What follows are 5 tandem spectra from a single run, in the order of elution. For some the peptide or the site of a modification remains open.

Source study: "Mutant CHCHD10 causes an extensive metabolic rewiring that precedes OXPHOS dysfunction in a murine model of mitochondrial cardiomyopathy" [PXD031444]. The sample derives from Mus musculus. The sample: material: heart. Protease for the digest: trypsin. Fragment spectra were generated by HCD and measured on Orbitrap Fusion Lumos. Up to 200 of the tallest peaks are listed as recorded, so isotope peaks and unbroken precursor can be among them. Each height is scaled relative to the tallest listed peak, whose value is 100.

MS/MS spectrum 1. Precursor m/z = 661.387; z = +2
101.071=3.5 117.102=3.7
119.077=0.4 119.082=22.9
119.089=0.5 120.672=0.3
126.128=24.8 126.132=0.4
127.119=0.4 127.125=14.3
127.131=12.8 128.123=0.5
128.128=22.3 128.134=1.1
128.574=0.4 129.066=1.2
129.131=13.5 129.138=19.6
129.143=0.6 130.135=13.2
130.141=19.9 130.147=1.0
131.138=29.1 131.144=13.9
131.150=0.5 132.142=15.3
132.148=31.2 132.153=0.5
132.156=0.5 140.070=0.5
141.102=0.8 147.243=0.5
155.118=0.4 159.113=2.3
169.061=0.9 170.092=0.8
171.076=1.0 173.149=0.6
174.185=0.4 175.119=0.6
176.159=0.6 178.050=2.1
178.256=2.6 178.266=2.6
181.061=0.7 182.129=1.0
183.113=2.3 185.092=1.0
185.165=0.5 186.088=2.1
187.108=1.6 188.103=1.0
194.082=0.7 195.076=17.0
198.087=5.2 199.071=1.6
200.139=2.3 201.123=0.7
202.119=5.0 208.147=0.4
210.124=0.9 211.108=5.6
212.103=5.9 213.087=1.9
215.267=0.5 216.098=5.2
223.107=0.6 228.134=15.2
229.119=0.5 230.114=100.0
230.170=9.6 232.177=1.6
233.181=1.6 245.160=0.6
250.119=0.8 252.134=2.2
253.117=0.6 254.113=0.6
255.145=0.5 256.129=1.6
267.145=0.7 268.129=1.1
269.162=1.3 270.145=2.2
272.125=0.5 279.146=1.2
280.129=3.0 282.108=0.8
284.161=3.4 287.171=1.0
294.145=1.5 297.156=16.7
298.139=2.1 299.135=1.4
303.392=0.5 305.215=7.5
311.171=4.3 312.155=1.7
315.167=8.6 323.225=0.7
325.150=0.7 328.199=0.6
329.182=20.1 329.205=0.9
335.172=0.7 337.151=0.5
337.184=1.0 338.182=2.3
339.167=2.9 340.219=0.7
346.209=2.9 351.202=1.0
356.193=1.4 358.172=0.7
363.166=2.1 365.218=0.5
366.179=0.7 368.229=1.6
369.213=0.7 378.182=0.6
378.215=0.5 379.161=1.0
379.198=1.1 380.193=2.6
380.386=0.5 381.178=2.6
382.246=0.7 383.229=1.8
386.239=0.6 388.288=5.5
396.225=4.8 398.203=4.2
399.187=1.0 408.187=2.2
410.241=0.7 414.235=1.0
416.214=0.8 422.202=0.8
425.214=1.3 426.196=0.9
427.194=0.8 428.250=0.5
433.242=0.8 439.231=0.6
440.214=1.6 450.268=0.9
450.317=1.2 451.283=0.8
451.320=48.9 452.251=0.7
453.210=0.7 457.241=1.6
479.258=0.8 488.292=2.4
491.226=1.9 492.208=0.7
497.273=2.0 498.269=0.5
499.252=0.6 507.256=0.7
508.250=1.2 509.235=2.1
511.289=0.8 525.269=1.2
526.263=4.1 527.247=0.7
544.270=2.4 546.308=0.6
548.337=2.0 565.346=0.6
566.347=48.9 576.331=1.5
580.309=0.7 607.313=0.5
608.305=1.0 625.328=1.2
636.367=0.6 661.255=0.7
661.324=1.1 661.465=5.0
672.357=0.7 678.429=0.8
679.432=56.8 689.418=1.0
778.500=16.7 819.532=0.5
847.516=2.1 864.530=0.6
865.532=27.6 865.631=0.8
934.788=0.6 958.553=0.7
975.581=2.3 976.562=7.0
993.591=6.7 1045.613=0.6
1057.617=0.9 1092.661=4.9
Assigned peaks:
101.07 immonium Q
126.13 reporter
126.13 reporter
127.12 reporter
127.13 reporter
127.13 reporter
128.12 reporter
128.13 reporter
128.13 reporter
129.13 reporter
129.14 reporter
129.14 reporter
130.14 reporter
130.14 reporter
130.15 reporter
131.14 reporter
131.14 reporter
131.15 reporter
132.14 reporter
132.15 reporter
132.15 reporter
159.11 int(SV-28)
187.11 int(SV)
188.10 int(QS-28)
198.09 int(QS-18)
200.14 int(QV-28)
201.12 int(ID-28)
202.12 a2
212.10 b2-18
213.09 b2-17
216.10 int(QS)
228.13 int(QV)
229.12 int(ID)
230.11 b2
297.16 int(VQS-18)
305.22 cleaved tag
311.17 b3-18
312.16 b3-17
315.17 int(VQS)
329.18 b3
356.19 int(QVQ)
414.24 int(VQSV)
428.25 int(QSVI)
439.23 b4-18
440.21 b4-17
451.32 y1
457.24 b4
488.29 y6-18(2+)
526.26 b5-18
527.25 b5-17
544.27 b5
548.34 y2-18
566.35 y2
625.33 b6-18
679.43 y3
778.50 y4
847.52 y5-18
865.53 y5
975.58 y6-18
976.56 y6-17
993.59 y6
1092.66 y7
Plausible peptides:
#1 TQVQSVIDK(+304.21) (confidence 99%)
Cleavages seen: 7 of 8
Source protein: Apolipoprotein A-I (Apoa1, Q00623)
Residues: 248-256

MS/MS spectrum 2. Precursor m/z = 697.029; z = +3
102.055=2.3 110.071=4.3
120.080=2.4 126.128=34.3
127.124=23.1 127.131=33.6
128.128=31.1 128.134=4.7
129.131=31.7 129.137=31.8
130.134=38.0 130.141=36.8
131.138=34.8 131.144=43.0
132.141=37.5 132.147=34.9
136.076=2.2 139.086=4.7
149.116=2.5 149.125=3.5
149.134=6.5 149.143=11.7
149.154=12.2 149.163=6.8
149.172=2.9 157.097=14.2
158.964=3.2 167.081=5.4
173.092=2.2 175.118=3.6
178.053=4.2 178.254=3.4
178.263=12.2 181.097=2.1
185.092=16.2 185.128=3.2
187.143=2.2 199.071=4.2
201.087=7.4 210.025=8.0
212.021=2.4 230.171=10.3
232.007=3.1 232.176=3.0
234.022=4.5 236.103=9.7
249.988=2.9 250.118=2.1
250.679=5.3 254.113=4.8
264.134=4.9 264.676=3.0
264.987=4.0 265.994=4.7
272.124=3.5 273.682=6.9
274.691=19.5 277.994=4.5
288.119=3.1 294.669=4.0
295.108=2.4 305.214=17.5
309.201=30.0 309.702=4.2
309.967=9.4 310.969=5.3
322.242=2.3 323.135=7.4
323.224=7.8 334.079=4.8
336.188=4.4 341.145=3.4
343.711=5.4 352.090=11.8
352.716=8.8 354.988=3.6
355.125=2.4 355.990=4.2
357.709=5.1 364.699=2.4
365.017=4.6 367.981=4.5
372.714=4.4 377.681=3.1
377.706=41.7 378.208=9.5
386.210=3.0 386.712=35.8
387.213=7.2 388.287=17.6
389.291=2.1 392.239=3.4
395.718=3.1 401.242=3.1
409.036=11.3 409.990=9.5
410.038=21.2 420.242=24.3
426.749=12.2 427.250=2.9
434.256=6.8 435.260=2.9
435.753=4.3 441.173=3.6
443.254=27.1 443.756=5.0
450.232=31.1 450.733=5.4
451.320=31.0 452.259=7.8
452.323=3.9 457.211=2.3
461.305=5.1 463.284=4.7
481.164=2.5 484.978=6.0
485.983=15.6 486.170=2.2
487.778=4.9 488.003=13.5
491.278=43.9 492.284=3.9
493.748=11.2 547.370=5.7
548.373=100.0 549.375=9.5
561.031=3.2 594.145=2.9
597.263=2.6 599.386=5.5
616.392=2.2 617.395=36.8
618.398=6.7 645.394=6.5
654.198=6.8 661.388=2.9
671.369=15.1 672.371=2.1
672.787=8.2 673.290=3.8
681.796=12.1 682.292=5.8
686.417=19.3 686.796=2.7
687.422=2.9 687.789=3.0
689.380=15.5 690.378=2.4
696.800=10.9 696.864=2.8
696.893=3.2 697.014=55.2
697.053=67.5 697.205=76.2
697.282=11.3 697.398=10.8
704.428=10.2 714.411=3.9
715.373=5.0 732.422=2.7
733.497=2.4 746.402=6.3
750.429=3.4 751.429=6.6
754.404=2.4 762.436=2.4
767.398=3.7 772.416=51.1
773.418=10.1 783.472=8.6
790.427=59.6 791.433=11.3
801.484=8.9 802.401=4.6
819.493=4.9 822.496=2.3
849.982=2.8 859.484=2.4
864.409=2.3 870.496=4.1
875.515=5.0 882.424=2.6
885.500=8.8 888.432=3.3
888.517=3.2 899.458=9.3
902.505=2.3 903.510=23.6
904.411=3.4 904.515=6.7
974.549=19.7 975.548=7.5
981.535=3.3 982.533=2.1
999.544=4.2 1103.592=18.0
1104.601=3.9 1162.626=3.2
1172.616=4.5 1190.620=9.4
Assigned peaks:
102.06 immonium E
126.13 reporter
127.12 reporter
127.13 reporter
128.13 reporter
128.13 reporter
129.13 reporter
129.14 reporter
130.13 reporter
130.14 reporter
131.14 reporter
131.14 reporter
132.14 reporter
132.15 reporter
157.10 int(SP-28)
167.08 int(SP-18)
173.09 int(AE-28)
185.09 int(SP)
185.13 int(LA)
201.09 int(AE)
254.11 int(SPS-18)
272.12 int(SPS)
274.69 y2(2+)
288.12 int(AES)
305.21 cleaved tag
309.20 y3-98(2+)
309.70 y3-98(2+)+i
334.08 int(PSS(+79.97)-18)
352.09 int(PSS(+79.97))
352.72 y4-98(2+)
401.24 y5-98(2+)
420.24 b1
450.23 y5(2+)
450.73 y5(2+)+i
451.32 y1
452.32 y1+i
463.28 a2
491.28 b2
492.28 b2+i
493.75 y6(2+)
548.37 y2
549.38 y2+i
617.40 y3-98
618.40 y3-98+i
661.39 a4
671.37 b4-18
672.37 b4-18+i
689.38 b4
690.38 b4+i
704.43 y4-98
715.37 y3
762.44 a5
772.42 b5-18
773.42 b5-18+i
790.43 b5
791.43 b5+i
801.48 y5-98
802.40 y4
875.52 a6
882.42 y5-17
885.50 b6-18
888.52 y6-98
899.46 y5
903.51 b6
904.52 b6+i
974.55 b7
975.55 b7+i
1103.59 b8
1104.60 b8+i
1162.63 a9
1172.62 b9-18
1190.62 b9
Plausible peptides:
#1 (+304.21)-DAPTTLAESPSS(+79.97)PK(+304.21) (confidence 99%)
Cleavages seen: 12 of 13
Source protein: Nascent polypeptide-associated complex subunit alpha, muscle-specific form (Naca, P70670)
Residues: 1481-1494

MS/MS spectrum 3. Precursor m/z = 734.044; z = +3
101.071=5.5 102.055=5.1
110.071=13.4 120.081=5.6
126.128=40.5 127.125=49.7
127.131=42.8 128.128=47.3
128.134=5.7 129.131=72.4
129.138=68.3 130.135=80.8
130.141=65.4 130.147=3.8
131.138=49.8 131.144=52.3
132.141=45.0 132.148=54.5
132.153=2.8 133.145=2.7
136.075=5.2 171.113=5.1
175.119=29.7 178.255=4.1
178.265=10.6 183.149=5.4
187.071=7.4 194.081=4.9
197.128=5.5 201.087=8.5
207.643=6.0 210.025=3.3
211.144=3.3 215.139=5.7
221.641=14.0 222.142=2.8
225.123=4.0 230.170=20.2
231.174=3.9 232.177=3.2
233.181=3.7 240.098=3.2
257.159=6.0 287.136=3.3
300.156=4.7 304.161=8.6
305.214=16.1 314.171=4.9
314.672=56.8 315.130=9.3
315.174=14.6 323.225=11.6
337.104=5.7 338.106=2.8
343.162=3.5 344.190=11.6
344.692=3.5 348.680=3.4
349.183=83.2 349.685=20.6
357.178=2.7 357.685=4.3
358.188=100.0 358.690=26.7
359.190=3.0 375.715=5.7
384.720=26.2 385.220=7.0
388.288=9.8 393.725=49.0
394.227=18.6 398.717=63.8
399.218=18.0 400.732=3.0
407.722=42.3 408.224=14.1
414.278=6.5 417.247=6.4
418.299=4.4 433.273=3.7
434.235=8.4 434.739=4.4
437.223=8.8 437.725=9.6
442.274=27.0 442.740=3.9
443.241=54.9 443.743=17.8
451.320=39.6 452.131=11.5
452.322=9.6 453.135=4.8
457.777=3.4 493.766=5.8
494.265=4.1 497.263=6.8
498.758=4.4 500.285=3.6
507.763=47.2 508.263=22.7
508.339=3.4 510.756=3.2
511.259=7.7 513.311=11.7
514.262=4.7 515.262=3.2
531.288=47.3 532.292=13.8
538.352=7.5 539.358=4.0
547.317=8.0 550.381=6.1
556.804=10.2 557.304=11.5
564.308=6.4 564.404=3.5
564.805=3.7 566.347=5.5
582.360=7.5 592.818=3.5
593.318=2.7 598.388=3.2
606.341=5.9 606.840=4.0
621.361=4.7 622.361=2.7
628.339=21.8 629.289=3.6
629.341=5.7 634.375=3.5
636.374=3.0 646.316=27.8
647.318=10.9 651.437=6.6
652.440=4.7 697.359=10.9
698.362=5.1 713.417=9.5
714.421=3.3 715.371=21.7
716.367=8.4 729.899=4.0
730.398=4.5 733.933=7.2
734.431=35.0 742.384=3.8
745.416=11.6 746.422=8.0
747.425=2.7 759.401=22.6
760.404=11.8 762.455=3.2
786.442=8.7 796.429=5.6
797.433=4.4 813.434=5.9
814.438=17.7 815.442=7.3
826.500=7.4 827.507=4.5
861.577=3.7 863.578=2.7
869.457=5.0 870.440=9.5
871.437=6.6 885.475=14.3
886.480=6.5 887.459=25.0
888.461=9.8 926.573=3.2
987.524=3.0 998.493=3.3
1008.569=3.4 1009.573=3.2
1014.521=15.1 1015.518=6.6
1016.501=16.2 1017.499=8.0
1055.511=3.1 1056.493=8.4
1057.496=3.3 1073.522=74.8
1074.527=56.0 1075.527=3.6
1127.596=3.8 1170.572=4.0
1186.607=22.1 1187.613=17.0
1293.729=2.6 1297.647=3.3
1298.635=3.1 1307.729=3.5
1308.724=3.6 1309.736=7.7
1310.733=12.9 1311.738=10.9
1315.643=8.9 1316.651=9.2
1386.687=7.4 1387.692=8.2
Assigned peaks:
101.07 immonium Q
102.06 immonium E
110.07 immonium H
126.13 reporter
127.13 reporter
127.13 reporter
128.13 reporter
128.13 reporter
129.13 reporter
129.14 reporter
130.14 reporter
130.14 reporter
130.15 reporter
131.14 reporter
131.14 reporter
132.14 reporter
132.15 reporter
132.15 reporter
133.15 reporter
171.11 int(VA)
175.12 y1
187.07 int(AD)
201.09 int(AE)
221.64 b1(2+)
222.14 b1(2+)+i
257.16 b2(2+)
287.14 y2-17
300.16 int(VAE)
304.16 y2
305.21 cleaved tag
314.17 int(AEL)
314.67 b3(2+)
315.13 int(GEQ)
315.17 b3(2+)+i
343.16 int(IDN)
349.18 b4-18(2+)
349.69 b4-18(2+)+i
357.18 int(QID)
358.19 b4(2+)
358.69 b4(2+)+i
359.19 b4(2+)+2i
398.72 b5-18(2+)
399.22 b5-18(2+)+i
407.72 b5(2+)
408.22 b5(2+)+i
414.28 a1
417.25 y3
434.24 b6-18(2+)
434.74 b6-18(2+)+i
442.27 b1
443.24 b6(2+)
443.74 b6(2+)+i
498.76 b7-18(2+)
507.76 b7(2+)
508.26 b7(2+)+i
513.31 b2
514.26 y4-17
515.26 y4-17+i
531.29 y4
532.29 y4+i
564.31 b8(2+)
564.81 b8(2+)+i
592.82 b9(2+)
593.32 b9(2+)+i
628.34 b3
629.29 y5-17
629.34 b3+i
646.32 y5
647.32 y5+i
697.36 b4-18
698.36 b4-18+i
715.37 b4
716.37 b4+i
759.40 y6
760.40 y6+i
786.44 a5
796.43 b5-18
797.43 b5-18+i
814.44 b5
815.44 b5+i
870.44 y7-17
871.44 y7-17+i
885.48 b6
886.48 b6+i
887.46 y7
888.46 y7+i
998.49 y8-18
1014.52 b7
1015.52 b7+i
1016.50 y8
1017.50 y8+i
1055.51 y9-18
1056.49 y9-17
1057.50 y9-17+i
1073.52 y9
1074.53 y9+i
1075.53 y9+2i
1127.60 b8
1186.61 y10
1187.61 y10+i
1297.65 y11-18
1315.64 y11
1316.65 y11+i
1386.69 y12
1387.69 y12+i
Plausible peptides:
#1 (+304.21)-HADSVAELGEQIDNLQ(+0.98)R (confidence 99%)
Cleavages seen: 16 of 16

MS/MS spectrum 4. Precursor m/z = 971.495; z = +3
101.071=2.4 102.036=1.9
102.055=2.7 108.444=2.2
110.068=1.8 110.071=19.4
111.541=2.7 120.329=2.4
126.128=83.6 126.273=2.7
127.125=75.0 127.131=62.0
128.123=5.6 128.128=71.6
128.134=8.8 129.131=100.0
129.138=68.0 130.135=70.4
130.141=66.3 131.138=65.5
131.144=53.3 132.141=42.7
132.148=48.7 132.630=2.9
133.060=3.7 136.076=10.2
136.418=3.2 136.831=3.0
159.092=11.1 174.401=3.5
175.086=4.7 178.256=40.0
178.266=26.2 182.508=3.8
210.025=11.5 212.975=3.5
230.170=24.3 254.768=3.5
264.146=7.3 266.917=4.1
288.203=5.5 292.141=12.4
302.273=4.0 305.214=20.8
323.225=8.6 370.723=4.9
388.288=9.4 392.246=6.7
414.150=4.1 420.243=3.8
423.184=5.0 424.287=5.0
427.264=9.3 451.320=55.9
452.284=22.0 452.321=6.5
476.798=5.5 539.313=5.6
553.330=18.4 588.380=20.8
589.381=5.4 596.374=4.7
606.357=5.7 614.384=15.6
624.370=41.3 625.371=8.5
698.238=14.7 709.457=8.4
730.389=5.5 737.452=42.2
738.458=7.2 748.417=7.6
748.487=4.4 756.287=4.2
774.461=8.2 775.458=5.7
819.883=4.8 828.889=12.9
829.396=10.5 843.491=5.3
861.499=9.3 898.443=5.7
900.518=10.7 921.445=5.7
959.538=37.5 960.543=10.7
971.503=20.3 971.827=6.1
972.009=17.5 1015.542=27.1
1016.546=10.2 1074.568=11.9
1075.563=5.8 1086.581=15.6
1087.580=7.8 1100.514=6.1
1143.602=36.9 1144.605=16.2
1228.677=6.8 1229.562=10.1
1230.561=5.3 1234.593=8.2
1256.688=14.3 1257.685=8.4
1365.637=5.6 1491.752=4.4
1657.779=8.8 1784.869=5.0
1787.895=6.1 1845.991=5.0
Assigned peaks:
101.07 immonium Q
110.07 immonium H
126.13 reporter
127.13 reporter
127.13 reporter
128.12 reporter
128.13 reporter
128.13 reporter
129.13 reporter
129.14 reporter
130.14 reporter
130.14 reporter
131.14 reporter
131.14 reporter
132.14 reporter
132.15 reporter
136.08 immonium Y
159.09 immonium W
292.14 int(PGH)
305.21 cleaved tag
423.18 int(PGHM)
424.29 a1
451.32 y1
452.28 b1
452.32 y1+i
553.33 b2
588.38 y2
589.38 y2+i
596.37 a3
606.36 b3-18
624.37 b3
625.37 b3+i
698.24 int(PGHMC(+57.02)N(+0.98))
709.46 a4
737.45 b4
738.46 b4+i
774.46 y3
775.46 y3+i
828.89 y11(2+)
829.40 y11(2+)+i
900.52 b5
959.54 y5
960.54 y5+i
1015.54 b6
1016.55 b6+i
1074.57 y6
1075.56 y6+i
1086.58 b7
1087.58 b7+i
1143.60 b8
1144.61 b8+i
1234.59 y7
1256.69 b9
1257.69 b9+i
1365.64 y8
Plausible peptides:
#1 (+304.21)-FTAIYDAGIPGHMC(+57.02)N(+0.98)GQWHK(+304.21) (confidence 90%)
Cleavages seen: 16 of 19
Source protein: Laminin subunit alpha-2 (Lama2, Q60675)
Residues: 3004-3023

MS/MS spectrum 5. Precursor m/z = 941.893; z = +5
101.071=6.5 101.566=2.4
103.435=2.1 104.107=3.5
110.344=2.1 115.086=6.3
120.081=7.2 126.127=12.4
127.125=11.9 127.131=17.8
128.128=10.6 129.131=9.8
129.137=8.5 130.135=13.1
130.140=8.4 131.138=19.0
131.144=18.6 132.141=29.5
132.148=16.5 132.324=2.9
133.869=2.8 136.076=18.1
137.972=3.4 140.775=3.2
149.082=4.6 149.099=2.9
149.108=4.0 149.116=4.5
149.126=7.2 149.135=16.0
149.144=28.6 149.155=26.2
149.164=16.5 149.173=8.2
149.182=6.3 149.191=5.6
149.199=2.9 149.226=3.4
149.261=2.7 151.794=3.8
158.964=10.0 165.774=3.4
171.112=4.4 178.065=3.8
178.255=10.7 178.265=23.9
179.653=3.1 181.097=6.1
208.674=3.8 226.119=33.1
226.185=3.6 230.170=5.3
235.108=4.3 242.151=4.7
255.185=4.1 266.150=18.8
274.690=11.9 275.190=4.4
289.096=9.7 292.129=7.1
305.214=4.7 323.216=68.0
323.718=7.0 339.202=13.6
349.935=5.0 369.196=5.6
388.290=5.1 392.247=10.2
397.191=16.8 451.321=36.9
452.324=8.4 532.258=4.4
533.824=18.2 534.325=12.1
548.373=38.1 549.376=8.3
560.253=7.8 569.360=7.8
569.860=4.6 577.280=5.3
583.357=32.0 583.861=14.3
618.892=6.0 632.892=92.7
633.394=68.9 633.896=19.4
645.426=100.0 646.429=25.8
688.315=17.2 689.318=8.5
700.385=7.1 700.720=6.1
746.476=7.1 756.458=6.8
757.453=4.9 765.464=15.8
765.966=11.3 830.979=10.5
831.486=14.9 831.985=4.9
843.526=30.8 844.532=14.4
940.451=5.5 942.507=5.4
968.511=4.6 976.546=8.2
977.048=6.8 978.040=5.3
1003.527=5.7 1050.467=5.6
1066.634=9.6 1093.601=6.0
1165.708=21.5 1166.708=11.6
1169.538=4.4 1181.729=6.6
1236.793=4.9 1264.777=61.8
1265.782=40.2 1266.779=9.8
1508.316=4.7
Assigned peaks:
101.07 immonium Q
120.08 immonium F
126.13 reporter
127.13 reporter
127.13 reporter
128.13 reporter
129.13 reporter
129.14 reporter
130.14 reporter
130.14 reporter
131.14 reporter
131.14 reporter
132.14 reporter
132.15 reporter
136.08 immonium Y
171.11 int(GL)
226.12 int(PQ)
235.11 int(FS)
242.15 int(QL)
266.15 int(PPA)
274.69 y2(2+)
275.19 y2(2+)+i
289.10 int(C(+57.02)Q)
292.13 int(YQ)
305.21 cleaved tag
323.22 y3(2+)
323.72 y3(2+)+i
339.20 int(PQL)
397.19 int(PPAM)
451.32 y1
452.32 y1+i
533.82 b4(2+)
534.33 b4(2+)+i
548.37 y2
549.38 y2+i
560.25 int(PPAMY)
583.36 b5(2+)
583.86 b5(2+)+i
632.89 b6(2+)
633.39 b6(2+)+i
633.90 b6(2+)+2i
645.43 y3
646.43 y3+i
688.32 int(PPAMYQ)
689.32 int(PPAMYQ)+i
746.48 y4
756.46 b9-18(2+)
765.46 b9(2+)
765.97 b9(2+)+i
830.98 b10(2+)
831.49 b10(2+)+i
831.99 b10(2+)+2i
843.53 y5
844.53 y5+i
976.55 b12(2+)
977.05 b12(2+)+i
1066.63 b4
1093.60 b14(2+)
1165.71 b5
1166.71 b5+i
1181.73 y8
1264.78 b6
1265.78 b6+i
1266.78 b6+2i
Plausible peptides:
#1 (+304.21)-K(+304.21)AEEVVPPAMYQFSQYVC(+57.02)QQTGLEMPQLPTPPK(+304.21) via the M+1 peak (confidence 30%)
#2 (+304.21)-K(+304.21)AEEVVPPAMYQFSQYVC(+57.02)QQ(+0.98)TGLEMPQLPTPPK(+304.21) (confidence 20%)
#3 (+304.21)-K(+304.21)AEEVVPPAMYQFSQYVC(+57.02)Q(+0.98)QTGLEMPQLPTPPK(+304.21) (confidence 20%)
#4 (+304.21)-K(+304.21)AEEVVPPAMYQFSQ(+0.98)YVC(+57.02)QQTGLEMPQLPTPPK(+304.21) (confidence 15%)
The 1 Da shift has two readings: isotope or deamidation.
Source protein: MICOS complex subunit MIC13 (Micos13, Q8R404)
Residues: 43-75